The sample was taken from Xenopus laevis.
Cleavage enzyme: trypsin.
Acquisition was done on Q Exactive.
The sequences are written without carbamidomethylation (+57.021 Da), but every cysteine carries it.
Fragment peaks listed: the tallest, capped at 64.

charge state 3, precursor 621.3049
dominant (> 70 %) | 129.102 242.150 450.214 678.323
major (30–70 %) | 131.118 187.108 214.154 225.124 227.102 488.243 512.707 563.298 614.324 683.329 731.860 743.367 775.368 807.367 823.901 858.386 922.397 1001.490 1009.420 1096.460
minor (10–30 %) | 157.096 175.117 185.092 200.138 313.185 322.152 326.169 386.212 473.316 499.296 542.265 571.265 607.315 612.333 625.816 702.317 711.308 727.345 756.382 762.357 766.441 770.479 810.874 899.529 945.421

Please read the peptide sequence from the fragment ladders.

Precursor (3+) at m/z 621.3049: neutral mass 1860.893 Da.

The y ladder begins at 19.018 (water plus a proton) and is read from the C-terminus:
y1 175.117: +156.099 = R
y2 322.152: +147.035 = M(+15.99)
y3 450.214: +128.062 = Q
y4 563.298: +113.084 = L/I
y5 678.323: +115.025 = D
y6 807.367: +129.044 = E
y7 922.397: +115.030 = D
y8 1009.420: +87.023 = S
y9 1096.460: +87.040 = S
From the end of the y ladder to the whole peptide (MH+): 765.44 = residues left unassigned

b series, N-terminal residue first, counted from a proton (1.007):
b2 242.150: +241.143 = perhaps L/I + Q (order unknown)
b3 313.185: +71.035 = A
b? 766.441: +453.256 = residues left unassigned

These singly charged ions give only part of the sequence: <241.143>A<453.256>SSDEDLQM[Oxidation]R. Any L could be I.

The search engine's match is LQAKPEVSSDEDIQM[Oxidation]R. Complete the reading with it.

LQ accounts for the 241.143 gap (calc. 241.143).
KPEV accounts for the 453.256 gap (calc. 453.259).
Its calculated mass is 1860.889 Da, and the precursor gives 1860.893.

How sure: firm, 99%
Annotated peaks: 175.117 = y_1, 322.152 = y_2, 450.214 = y_3, 563.298 = y_4, 678.323 = y_5, 807.367 = y_6, 922.397 = y_7, 1009.420 = y_8, 1096.460 = y_9, 711.308 = y_12 2+, 775.368 = y_13 2+, 810.874 = y_14 2+, 242.150 = b_2, 313.185 = b_3, 766.441 = b_7, 386.212 = y_3-CH4SO, 499.296 = y_4-CH4SO, 614.324 = y_5-CH4SO, 743.367 = y_6-CH4SO, 945.421 = y_8-CH4SO, 702.317 = y_12-H2O 2+, 225.124 = b_2-NH3, 762.357 = b_14-NH3 2+, 214.154 = a_2, 187.108 = VS internal, 200.138 = AK internal, 227.102 = PE internal, 326.169 = PEV internal